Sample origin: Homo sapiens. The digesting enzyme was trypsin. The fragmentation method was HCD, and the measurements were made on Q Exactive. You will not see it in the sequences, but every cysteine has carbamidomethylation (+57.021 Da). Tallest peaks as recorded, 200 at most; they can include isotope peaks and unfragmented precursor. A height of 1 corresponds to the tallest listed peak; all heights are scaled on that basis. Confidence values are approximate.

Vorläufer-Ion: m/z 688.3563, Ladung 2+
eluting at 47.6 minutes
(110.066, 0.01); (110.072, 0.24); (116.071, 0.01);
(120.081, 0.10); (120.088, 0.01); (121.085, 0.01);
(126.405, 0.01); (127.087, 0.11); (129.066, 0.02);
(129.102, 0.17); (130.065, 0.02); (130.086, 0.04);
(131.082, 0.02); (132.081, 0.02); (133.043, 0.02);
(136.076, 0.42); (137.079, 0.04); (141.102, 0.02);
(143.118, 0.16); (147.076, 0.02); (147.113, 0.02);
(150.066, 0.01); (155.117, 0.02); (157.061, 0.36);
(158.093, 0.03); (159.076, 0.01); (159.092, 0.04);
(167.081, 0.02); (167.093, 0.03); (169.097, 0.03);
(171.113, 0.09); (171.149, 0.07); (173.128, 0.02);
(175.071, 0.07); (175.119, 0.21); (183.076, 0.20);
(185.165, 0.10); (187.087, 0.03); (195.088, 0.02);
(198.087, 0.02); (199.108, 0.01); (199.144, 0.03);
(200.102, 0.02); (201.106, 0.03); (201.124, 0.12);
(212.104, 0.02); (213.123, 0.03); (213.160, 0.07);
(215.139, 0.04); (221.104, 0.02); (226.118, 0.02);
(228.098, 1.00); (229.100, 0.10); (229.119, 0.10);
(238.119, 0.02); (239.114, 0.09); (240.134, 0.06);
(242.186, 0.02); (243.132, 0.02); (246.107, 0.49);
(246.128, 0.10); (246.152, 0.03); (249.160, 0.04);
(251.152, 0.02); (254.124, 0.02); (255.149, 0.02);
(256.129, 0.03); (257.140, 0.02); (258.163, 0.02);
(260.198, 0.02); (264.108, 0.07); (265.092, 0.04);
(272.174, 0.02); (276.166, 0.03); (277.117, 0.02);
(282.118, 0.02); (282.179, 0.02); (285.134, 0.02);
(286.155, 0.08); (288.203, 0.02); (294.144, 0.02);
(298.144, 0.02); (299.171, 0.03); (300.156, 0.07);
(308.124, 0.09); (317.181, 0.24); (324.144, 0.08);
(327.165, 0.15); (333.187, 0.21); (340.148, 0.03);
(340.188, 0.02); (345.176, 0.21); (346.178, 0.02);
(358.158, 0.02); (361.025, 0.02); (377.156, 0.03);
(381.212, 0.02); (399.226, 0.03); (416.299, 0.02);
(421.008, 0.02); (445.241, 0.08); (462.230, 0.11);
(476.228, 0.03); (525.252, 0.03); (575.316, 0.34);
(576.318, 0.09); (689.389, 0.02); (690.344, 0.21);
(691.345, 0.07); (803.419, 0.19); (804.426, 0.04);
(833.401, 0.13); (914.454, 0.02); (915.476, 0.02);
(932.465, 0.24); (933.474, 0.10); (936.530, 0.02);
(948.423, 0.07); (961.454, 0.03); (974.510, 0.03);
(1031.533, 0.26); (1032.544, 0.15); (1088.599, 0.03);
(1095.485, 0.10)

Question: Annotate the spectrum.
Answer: 131.082 = internal SA-CO, 143.118 = internal AV-CO, 147.076 = a2, 157.061 = b2-H2O, 158.093 = y1-NH3, 159.076 = internal SA, 171.113 = internal AV, 171.149 = internal VV-CO, 175.071 = b2, 175.119 = y1, 199.144 = internal VV, 201.124 = internal VE-CO, 215.139 = internal EL-CO, 228.098 = b3-H2O, 229.100 = b3-H2O isotope, 229.119 = internal VE, 243.132 = internal EL, 246.107 = b3, 276.166 = y2, 300.156 = internal LEG, 317.181 = a4, 327.165 = b4-H2O, 333.187 = y3, 340.148 = internal ELD-H2O, 345.176 = b4, 346.178 = b4 isotope, 358.158 = internal ELD, 399.226 = internal AVVE, 462.230 = y4, 575.316 = y5, 576.318 = y5 isotope, 690.344 = y6, 691.345 = y6 isotope, 803.419 = y7, 804.426 = y7 isotope, 914.454 = y8-H2O, 932.465 = y8, 933.474 = y8 isotope, 1031.533 = y9, 1032.544 = y9 isotope

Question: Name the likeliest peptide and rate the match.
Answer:
#1 SSAVVELDLEGTR [confident]

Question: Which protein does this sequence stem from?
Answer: La-related protein 7 (LARP7, Q4G0J3), residues 96 to 108.

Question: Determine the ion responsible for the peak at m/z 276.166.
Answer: That peak, m/z 276.166, is y2: the last 2 residues (TR), charge 1+.

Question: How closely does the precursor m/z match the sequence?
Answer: -0.7 ppm, based on a calculated m/z of 688.3568.